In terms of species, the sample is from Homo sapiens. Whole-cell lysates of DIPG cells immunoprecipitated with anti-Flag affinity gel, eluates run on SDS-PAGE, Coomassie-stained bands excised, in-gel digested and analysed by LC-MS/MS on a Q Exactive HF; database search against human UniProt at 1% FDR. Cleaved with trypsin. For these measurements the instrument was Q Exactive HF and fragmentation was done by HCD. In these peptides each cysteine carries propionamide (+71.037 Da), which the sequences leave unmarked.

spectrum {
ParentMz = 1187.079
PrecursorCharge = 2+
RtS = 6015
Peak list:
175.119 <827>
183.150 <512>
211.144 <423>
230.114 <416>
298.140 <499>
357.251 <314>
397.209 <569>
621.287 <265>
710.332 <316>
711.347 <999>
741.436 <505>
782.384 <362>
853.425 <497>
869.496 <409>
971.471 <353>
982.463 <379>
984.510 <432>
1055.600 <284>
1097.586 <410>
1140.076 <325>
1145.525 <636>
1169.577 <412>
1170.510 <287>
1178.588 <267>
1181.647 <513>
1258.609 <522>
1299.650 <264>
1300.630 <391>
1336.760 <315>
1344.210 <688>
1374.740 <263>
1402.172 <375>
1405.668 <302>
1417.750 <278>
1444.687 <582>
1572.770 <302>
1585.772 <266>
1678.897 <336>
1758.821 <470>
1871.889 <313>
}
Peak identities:
- 175.119: y1
- 711.347: y5
- 782.384: y6
- 853.425: y7
- 982.463: y8
- 1145.525: y9
- 1258.609: y10
- 1444.687: y11
- 1758.821: y14
- 1871.889: y15
- 298.140: internal-APE
Putative peptide: DLCVIDAQWLYEAAPEYFR, 90%
PTMs: only the fixed ones
Formula: C110H157N25O32S
Bond coverage: 10 of 18
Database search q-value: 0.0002
Protein's organism: Homo sapiens
Precursor neutral mass: 2372.143 Da